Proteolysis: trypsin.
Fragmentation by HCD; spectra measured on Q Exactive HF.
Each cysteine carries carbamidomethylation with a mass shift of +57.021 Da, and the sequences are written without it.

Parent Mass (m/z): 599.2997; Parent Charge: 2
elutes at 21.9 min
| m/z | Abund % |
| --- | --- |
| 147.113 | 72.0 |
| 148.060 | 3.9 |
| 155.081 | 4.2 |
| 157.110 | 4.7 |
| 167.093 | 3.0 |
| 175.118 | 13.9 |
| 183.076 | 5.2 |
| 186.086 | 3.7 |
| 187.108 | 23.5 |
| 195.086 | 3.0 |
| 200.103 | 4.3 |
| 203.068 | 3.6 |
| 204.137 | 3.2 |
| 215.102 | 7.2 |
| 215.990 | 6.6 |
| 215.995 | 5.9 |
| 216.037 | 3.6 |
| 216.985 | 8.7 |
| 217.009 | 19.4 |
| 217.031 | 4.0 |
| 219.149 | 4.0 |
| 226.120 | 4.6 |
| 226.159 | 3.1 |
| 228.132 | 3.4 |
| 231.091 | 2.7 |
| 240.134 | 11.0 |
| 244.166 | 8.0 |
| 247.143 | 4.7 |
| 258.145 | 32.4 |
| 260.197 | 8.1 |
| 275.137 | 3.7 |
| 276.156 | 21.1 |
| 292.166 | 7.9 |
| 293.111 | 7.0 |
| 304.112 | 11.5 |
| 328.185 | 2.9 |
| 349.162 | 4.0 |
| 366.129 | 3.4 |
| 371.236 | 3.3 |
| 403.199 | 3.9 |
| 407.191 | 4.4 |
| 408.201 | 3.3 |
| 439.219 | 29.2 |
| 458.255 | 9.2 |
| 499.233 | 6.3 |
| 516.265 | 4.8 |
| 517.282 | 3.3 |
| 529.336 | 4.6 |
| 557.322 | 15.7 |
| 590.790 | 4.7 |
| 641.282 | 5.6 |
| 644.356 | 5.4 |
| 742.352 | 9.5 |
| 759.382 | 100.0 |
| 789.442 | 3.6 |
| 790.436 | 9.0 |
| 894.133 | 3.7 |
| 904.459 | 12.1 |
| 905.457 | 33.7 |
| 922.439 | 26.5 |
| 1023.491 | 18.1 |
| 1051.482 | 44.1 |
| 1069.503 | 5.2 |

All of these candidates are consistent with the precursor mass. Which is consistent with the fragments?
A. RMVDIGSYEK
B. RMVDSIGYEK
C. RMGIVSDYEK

The answer is C.

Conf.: almost certain, 99%
What each peak is: y1 = 147.113, int. VS = 187.108, int. SD = 203.068, y2-H2O = 258.145, y2 = 276.156, int. YE = 293.111, int. SDY = 366.129, y3 = 439.219, b4 = 458.255, b5 = 557.322, prec-NH3++ = 590.790, y5 = 641.282, b6 = 644.356, b7-NH3 = 742.352, b7 = 759.382, b8 = 922.439, y9-H2O = 1023.491, b9 = 1051.482